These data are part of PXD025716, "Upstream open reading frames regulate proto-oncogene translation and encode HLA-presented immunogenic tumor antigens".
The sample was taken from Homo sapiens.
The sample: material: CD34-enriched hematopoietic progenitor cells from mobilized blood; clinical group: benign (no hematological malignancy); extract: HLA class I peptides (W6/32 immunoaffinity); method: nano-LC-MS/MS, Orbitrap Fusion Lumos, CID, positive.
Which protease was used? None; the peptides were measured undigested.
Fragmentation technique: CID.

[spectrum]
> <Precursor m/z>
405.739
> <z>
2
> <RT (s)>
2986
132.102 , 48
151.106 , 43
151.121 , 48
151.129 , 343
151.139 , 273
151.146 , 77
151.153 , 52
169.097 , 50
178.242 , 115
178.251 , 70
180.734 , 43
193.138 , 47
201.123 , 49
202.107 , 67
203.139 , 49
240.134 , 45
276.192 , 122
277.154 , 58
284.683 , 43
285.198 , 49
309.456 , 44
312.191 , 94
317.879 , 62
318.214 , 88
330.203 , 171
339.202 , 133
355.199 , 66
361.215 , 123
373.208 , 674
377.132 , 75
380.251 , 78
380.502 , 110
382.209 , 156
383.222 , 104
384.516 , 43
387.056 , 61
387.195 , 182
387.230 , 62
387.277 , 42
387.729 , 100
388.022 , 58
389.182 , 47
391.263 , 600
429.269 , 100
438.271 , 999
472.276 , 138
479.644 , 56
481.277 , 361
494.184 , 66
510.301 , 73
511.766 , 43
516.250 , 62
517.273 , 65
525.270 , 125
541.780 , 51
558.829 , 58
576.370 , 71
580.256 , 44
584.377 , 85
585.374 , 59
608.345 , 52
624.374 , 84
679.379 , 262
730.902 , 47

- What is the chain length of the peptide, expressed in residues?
  Its length is 9 residues.

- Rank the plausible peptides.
  APAVVPGSL
Conf.: good

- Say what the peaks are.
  {"132.102": "y1", "373.208": "y4", "472.276": "y5", "169.097": "b2", "240.134": "b3", "339.202": "b4", "438.271": "b5", "679.379": "b8", "201.123": "y2-H2O", "355.199": "y4-H2O", "624.374": "y7-H2O"}

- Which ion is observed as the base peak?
  The peak at m/z 438.271 is assigned to b5, which represents the first 5 residues (APAVV), charge 1+.

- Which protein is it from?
  Protein SEC13 homolog (SEC13, P55735), residues 159 to 167.

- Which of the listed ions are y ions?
  y1, y4 and y5.

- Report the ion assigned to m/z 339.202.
  At m/z 339.202: b4, corresponding to the first 4 residues (APAV), charge 1+.